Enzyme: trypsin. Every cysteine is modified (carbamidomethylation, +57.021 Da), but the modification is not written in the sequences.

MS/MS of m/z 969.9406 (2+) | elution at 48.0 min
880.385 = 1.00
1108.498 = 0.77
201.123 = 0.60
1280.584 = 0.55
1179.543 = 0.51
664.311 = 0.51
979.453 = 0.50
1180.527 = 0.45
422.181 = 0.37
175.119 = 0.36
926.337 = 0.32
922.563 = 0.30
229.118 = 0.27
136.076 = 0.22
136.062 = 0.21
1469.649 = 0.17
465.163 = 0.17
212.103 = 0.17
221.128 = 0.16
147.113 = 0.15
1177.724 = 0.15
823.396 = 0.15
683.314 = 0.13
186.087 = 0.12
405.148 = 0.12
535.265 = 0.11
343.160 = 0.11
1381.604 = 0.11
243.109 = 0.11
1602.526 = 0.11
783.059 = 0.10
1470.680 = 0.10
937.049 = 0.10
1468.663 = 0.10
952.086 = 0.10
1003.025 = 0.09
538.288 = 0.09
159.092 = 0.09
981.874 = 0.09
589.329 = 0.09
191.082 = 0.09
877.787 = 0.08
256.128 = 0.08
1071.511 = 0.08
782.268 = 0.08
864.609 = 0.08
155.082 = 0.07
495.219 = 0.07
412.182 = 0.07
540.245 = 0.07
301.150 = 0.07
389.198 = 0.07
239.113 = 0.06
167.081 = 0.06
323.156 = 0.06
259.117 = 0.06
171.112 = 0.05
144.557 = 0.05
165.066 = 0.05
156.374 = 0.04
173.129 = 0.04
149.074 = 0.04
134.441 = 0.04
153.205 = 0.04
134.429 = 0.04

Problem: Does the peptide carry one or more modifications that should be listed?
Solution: The answer is no.

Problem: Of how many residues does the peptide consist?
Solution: It has 18 residues.

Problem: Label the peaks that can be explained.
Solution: {"175.12": "y1 +R", "422.18": "y3 +CS", "535.27": "y4 +I", "664.31": "y5 +E", "880.39": "y7 +TD", "979.45": "y8 +V", "1108.50": "y9 +E", "1179.54": "y10 +A", "1280.58": "y11 +T", "1468.66": "y13 +ST", "229.12": "b2 +DI", "343.16": "b4 +GG", "540.25": "b6-H2O", "201.12": "a2", "171.11": "int. IG", "186.09": "int. GQ", "243.11": "int. GGQ"}

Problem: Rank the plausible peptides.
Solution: DIGGQSTTAEVTDEICSR
Est. probability: 99%

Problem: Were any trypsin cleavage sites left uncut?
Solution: Zero.

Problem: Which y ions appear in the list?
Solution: y1, y3, y4, y5, y7, y8, y9, y10, y11 and y13.